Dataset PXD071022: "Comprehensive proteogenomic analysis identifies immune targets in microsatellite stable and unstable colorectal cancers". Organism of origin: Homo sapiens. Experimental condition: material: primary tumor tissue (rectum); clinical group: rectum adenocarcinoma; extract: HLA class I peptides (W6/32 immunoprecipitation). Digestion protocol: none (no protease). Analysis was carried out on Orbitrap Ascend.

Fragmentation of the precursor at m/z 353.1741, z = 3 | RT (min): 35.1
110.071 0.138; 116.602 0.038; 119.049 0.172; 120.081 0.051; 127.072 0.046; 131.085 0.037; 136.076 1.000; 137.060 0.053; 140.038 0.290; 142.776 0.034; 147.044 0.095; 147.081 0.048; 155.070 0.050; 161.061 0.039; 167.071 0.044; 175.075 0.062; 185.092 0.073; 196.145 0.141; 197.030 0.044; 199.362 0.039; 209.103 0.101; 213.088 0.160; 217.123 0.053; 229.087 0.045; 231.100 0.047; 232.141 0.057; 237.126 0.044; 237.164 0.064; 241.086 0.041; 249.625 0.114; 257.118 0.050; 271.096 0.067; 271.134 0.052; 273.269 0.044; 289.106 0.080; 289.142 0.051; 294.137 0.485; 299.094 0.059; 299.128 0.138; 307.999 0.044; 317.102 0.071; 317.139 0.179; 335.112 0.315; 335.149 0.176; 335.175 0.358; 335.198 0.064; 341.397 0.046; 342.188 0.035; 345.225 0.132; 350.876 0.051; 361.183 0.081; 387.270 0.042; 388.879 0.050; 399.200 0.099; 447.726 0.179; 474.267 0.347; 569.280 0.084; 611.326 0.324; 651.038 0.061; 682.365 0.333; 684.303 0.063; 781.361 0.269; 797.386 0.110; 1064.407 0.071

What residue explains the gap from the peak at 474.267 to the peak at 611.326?
The spacing comes out at 137.059. That corresponds to histidine (H), residue mass 137.059.

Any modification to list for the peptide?
No reportable modification.

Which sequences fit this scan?
  YPDAHEGRL (99%)

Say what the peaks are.
345.225  y3
474.267  y4
611.326  y5
682.365  y6
797.386  y7
399.200  y7++
447.726  y8++
110.071  Imm-H
136.076  Imm-Y

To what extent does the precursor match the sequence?
Calculated m/z 353.1736 implies an error of +1.5 ppm.

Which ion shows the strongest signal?
What appears at m/z 136.076 is Imm-Y, namely the immonium ion of tyrosine.